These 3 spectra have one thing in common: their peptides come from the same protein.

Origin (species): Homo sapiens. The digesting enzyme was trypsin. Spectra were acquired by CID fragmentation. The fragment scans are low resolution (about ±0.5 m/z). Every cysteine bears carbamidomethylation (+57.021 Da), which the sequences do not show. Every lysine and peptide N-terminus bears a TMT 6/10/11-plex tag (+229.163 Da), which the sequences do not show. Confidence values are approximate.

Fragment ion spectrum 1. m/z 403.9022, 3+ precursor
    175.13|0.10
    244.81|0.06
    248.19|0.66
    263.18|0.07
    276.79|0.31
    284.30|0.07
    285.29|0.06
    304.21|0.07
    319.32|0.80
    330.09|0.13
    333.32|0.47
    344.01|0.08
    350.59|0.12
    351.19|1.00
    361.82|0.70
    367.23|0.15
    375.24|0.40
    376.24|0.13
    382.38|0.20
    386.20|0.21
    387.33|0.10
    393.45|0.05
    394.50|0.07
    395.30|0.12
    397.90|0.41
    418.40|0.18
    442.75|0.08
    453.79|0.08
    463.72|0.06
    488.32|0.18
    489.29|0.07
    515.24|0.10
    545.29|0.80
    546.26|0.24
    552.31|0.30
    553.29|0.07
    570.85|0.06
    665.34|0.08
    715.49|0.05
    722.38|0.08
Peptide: HAGGLGLAER
Chance of being right: 0.99
Runners-up: none
Peak annotations: 175.13 -> y1; 304.21 -> y2; 375.24 -> y3; 488.32 -> y4; 244.81 -> y4(2+); 545.29 -> y5; 330.09 -> y6(2+); 715.49 -> y7; 367.23 -> b1; 248.19 -> b3(2+); 552.31 -> b4; 276.79 -> b4(2+); 665.34 -> b5; 333.32 -> b5(2+); 722.38 -> b6; 361.82 -> b6(2+); 418.40 -> b7(2+); 453.79 -> b8(2+); 397.90 -> prec-18(3+); 376.24 -> y3 isotope; 489.29 -> y4 isotope; 546.26 -> y5 isotope; 553.29 -> b4 isotope

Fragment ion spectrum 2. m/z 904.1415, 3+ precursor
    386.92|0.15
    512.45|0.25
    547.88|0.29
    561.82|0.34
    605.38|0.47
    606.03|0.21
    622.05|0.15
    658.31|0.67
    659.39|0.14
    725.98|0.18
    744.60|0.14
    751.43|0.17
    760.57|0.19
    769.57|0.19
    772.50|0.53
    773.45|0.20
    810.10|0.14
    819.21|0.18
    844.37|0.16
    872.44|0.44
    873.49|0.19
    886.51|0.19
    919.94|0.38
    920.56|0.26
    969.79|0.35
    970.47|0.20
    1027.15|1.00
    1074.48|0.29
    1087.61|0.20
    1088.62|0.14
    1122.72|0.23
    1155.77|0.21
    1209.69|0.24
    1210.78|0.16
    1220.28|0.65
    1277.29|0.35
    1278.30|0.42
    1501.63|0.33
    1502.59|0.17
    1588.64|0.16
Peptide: GGAKPPGVSPGSSVSDVDQEEPR
Chance of being right: 0.99
Runners-up: none
Peak annotations: 658.31 -> y5; 872.44 -> y7; 1074.48 -> y9; 1501.63 -> y14; 751.43 -> y14(2+); 1588.64 -> y15; 844.37 -> y16(2+); 772.50 -> b4; 386.92 -> b4(2+); 512.45 -> b7(2+); 1122.72 -> b8; 561.82 -> b8(2+); 1209.69 -> b9; 605.38 -> b9(2+); 725.98 -> b12(2+); 769.57 -> b13(2+); 819.21 -> b14(2+); 919.94 -> b16(2+); 969.79 -> b17(2+); 1027.15 -> b18(2+); 1155.77 -> b20(2+); 1220.28 -> b21(2+); 760.57 -> b13-18(2+); 810.10 -> b14-18(2+); 744.60 -> a4; 659.39 -> y5 isotope; 873.49 -> y7 isotope; 1210.78 -> b9 isotope; 1502.59 -> y14 isotope

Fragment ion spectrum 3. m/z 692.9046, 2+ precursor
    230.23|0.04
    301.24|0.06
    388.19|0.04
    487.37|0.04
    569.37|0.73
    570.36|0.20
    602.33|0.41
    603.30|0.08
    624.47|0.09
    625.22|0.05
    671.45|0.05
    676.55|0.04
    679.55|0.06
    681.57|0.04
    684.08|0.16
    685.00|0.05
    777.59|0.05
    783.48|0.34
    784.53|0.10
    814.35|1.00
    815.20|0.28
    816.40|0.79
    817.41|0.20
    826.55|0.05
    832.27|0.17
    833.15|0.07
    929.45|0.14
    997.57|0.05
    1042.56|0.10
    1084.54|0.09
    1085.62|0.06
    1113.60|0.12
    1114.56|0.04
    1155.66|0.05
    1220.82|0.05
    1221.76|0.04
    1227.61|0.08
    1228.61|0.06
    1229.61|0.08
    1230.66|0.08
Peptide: ASVDVDLLAPR
Chance of being right: 0.99
Runners-up: none
Peak annotations: 569.37 -> y5; 783.48 -> y7; 997.57 -> y9; 1084.54 -> y10; 301.24 -> b1; 388.19 -> b2; 487.37 -> b3; 602.33 -> b4; 816.40 -> b6; 929.45 -> b7; 1042.56 -> b8; 1113.60 -> b9; 684.08 -> prec-18(2+); 570.36 -> y5 isotope; 603.30 -> b4 isotope; 784.53 -> y7 isotope; 817.41 -> b6 isotope; 1114.56 -> b9 isotope

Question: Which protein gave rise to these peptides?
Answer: Phospholipid phosphatase-related protein type 3 (PLPPR3, Q6T4P5).

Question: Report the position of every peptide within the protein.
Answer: ASVDVDLLAPR (352-362), GGAKPPGVSPGSSVSDVDQEEPR (630-652), HAGGLGLAER (689-698).

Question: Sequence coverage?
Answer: Of 718 residues, they cover 44 (6%).